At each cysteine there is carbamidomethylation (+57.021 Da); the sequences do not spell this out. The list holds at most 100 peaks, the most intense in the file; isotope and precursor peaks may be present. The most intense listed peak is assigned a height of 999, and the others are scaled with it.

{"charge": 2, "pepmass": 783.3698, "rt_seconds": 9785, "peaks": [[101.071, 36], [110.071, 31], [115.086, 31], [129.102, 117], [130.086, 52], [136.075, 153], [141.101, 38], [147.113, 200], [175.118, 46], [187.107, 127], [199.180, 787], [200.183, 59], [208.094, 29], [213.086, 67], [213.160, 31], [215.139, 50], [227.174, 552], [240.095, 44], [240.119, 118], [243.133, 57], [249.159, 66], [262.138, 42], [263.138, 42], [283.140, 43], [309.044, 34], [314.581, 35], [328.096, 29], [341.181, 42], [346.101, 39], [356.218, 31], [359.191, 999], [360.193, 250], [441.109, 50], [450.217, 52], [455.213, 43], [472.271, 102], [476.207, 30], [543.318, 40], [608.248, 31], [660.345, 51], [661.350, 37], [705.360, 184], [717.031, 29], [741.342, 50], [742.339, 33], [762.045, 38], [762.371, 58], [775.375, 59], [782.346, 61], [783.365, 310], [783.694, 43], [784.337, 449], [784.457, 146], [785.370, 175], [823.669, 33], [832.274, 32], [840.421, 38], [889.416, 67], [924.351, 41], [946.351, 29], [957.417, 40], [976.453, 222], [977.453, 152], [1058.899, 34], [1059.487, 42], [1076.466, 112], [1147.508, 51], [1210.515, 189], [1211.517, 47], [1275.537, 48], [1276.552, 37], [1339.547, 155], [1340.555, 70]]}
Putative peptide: ILESM[Oxidation]SNDTSLPDK
Chance of being right: 99%
Molecular formula: C64H108N16O27S
Calculated monoisotopic mass: 1564.7291 Da
Intensity explained: 63%
Cleavages seen: 10 of 13
Source protein: Mitogen-activated protein kinase kinase kinase 20 (MAP3K20, Q9NYL2)
Position in protein: 259-272
Taxon: Homo sapiens
Labelled peaks:
- y3, 359.191
- a2, 199.180
- b2, 227.174
- parent²⁺, 783.365
- y3 iso1, 360.193
- y9, 976.453
- y1, 147.113
- y11, 1210.515
- y12, 1339.547
- y9 iso1, 977.453
- y1-H2O, 129.102
- b10-H2O, 1076.466
- y4, 472.271
- y12 iso1, 1340.555
- y8, 889.416
- internal PD, 213.086
- y7, 775.375
- a2 iso1, 200.183
- internal LE, 243.133
- y1-NH3, 130.086
- y6, 660.345
- internal LE-CO, 215.139
- y11 iso1, 1211.517
- y3-H2O, 341.181
- y2, 262.138
- y10-CH4SO, 1059.487
- y6 iso1, 661.350
- b3, 356.218

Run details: Source species: Homo sapiens. Experimental condition: extract: multidrug inhibitor bead kinase enrichment; method: 2 m monolithic silica-C18 column, Q Exactive. How were the ions fragmented? By HCD.